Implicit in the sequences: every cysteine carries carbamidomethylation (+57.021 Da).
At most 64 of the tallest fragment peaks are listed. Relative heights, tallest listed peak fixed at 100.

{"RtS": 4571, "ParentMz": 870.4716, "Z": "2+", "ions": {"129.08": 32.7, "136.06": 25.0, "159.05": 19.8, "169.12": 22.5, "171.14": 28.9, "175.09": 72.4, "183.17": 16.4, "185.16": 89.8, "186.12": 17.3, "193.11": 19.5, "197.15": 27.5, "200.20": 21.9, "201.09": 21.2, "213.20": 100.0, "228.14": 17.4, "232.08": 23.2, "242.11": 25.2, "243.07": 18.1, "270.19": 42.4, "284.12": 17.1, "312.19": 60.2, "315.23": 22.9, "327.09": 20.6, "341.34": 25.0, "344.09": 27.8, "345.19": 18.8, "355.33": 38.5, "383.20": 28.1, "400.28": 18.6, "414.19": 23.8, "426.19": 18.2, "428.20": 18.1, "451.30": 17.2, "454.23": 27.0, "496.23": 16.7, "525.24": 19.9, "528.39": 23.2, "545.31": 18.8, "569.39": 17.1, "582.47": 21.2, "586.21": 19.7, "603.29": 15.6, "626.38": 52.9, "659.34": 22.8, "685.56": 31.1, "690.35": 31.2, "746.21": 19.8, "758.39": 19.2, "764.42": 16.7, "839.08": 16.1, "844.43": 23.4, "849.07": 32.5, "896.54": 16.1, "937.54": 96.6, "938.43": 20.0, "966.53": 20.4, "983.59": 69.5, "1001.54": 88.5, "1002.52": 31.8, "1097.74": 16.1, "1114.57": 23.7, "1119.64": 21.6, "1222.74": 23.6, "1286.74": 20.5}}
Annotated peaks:
| m/z | ion |
|---|---|
| 175.09 | y1 |
| 345.19 | y3 |
| 690.35 | y6 |
| 1001.54 | y9 |
| 1114.57 | y10 |
| 1286.74 | y12 |
| 764.42 | y15++ |
| 213.20 | b2 |
| 312.19 | b3 |
| 383.20 | b4 |
| 454.23 | b5 |
| 626.38 | b7 |
| 270.19 | y2-H2O |
| 185.16 | a2 |
| 284.12 | a3 |
| 426.19 | a5 |
| 1002.52 | y9 iso1 |
Best match: LVVAAGDIPVDTPM(ox)GLR (prob. 99%)
Mods: oxidation on M14; Molecular formula: C76H130N20O24S; Error: -0.1 ppm; Explained intensity: 39%; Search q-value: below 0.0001; Observed mass: 1738.929 Da

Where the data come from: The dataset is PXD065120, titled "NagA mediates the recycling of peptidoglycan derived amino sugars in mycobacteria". The biological material was derived from Mycolicibacterium smegmatis. Sample details: material: whole cells; medium: Middlebrook 7H9; time: mid-exponential phase (OD600 0.8); genotype: nagA deletion mutant. Proteins were subjected to digestion with trypsin. The instrument used was Orbitrap Fusion. MS2 resolution: low (0.5 m/z tolerance).